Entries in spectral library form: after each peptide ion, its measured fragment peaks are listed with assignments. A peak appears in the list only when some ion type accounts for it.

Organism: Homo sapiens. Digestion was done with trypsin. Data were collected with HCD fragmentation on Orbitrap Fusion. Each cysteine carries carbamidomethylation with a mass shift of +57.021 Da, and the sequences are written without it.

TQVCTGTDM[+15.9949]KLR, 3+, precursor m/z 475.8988
133.043 = 0.242 imm. C(cam)
175.118 = 0.253 y1
230.113 = 1.000 b2
260.105 = 0.301 int. VC
262.085 = 0.092 int. CT
282.170 = 0.123 y4++
288.203 = 0.240 y2
416.297 = 0.127 y3
418.718 = 0.120 y7++
437.242 = 0.127 y8-CH4SO++
469.241 = 0.133 y8++
499.333 = 0.213 y4-CH4SO
517.258 = 0.357 y9-CH4SO++
540.251 = 0.121 y9-H2O++
549.258 = 0.423 y9++
598.792 = 0.228 y10++
614.362 = 0.108 y5-CH4SO
654.310 = 0.208 y11-NH3++
678.359 = 0.216 y5
715.411 = 0.098 y6-CH4SO
772.432 = 0.573 y7-CH4SO
779.406 = 0.133 y6
836.428 = 0.482 y7
873.477 = 0.603 y8-CH4SO
937.478 = 0.635 y8
P(correct): 99%

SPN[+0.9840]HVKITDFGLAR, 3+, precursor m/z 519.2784
120.081 = 0.137 imm. F
157.097 = 0.394 a2
175.119 = 0.107 y1
185.092 = 0.195 b2
213.086 = 0.081 int. PN[+0.9840]
225.098 = 0.207 int. N[+0.9840]H-CO
237.134 = 0.119 int. HV
246.156 = 0.094 y2
253.093 = 0.181 int. N[+0.9840]H
300.118 = 0.095 b3
352.160 = 0.136 int. N[+0.9840]HV
359.239 = 0.164 y3
416.261 = 0.854 y4
419.575 = 0.080 y11+++
457.918 = 0.119 y12+++
480.257 = 0.087 int. N[+0.9840]HVK
490.268 = 0.336 y13+++
510.795 = 0.092 y9++
513.276 = 0.090 precursor-H2O+++
536.244 = 0.113 b5
560.328 = 0.106 y10++
563.329 = 1.000 y5
577.308 = 0.101 int. PN[+0.9840]HVK
628.858 = 0.276 y11++
664.340 = 0.089 b6
677.368 = 0.176 y12-H2O++
678.357 = 0.702 y6
686.371 = 0.370 y12++
779.404 = 0.916 y7
892.488 = 0.477 y8
1020.582 = 0.550 y9
1119.652 = 0.208 y10
P(correct): 99%